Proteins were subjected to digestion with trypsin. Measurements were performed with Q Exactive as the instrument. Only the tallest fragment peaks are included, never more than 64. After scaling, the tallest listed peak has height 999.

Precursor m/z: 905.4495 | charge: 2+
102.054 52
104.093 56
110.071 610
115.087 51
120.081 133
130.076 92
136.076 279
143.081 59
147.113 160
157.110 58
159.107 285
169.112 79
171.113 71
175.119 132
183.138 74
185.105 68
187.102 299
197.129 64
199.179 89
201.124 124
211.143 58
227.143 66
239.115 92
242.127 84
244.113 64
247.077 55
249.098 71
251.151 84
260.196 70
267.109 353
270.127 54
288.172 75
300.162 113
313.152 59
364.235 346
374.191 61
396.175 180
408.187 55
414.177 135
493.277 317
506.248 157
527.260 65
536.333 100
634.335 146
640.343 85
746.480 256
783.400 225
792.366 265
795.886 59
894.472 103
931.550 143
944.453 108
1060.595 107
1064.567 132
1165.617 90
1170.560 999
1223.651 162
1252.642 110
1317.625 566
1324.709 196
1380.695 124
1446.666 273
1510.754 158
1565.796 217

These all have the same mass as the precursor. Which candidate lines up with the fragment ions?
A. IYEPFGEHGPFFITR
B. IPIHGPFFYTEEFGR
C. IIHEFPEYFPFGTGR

IIHEFPEYFPFGTGR, labeled C. Matching the b and y ions to the spectrum gives 1 for A, 2 for B and 10 for C.

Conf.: confident, 99%
Fragment ions: 1170.560 = y_10, 110.071 = imm(H), 1317.625 = y_11, 267.109 = internal HE, 364.235 = b_3, 493.277 = b_4, 136.076 = imm(Y), 1446.666 = y_12, 792.366 = y_13^2, 506.248 = b_8-H2O^2, 634.335 = y_6, 414.177 = internal HEF, 120.081 = imm(F), 175.119 = y_1, 944.453 = y_8, 239.115 = internal HE-CO, 199.179 = a_2, 640.343 = b_5, 251.151 = internal IH, 249.098 = internal HE-H2O, 527.260 = internal IHEF, 157.110 = y_1-H2O, 102.054 = imm(E)